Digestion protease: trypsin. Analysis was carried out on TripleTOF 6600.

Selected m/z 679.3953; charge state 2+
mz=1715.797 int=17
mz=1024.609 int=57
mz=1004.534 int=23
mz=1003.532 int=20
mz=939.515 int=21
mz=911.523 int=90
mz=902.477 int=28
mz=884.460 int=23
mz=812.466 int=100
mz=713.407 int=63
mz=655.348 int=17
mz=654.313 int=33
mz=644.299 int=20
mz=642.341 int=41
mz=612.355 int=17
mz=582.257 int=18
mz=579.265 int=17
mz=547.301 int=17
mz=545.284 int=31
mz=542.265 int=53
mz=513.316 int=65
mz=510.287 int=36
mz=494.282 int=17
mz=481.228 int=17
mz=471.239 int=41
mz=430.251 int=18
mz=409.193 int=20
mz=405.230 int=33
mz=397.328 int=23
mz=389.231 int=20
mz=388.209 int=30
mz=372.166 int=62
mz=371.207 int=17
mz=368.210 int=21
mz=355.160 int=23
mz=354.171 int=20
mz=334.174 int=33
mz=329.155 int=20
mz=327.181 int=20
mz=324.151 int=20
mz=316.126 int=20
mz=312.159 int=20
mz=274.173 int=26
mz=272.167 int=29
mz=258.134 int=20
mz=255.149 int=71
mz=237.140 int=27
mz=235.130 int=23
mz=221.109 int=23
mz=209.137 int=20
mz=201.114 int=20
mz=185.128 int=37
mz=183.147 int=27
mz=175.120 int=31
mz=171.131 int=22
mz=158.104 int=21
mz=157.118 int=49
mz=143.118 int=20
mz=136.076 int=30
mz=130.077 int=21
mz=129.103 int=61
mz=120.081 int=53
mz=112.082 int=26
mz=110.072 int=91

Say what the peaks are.
175.12  y1 +R
272.17  y2 +P
513.32  y5 +GAL
713.41  y7 +AE
812.47  y8 +V
911.52  y9 +V
1024.61  y10 +I
334.17  b3 +YGI
255.15  y2-NH3
136.08  Y immonium

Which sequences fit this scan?
YGIIVVAEGALPR
Confidence in the match: 0.99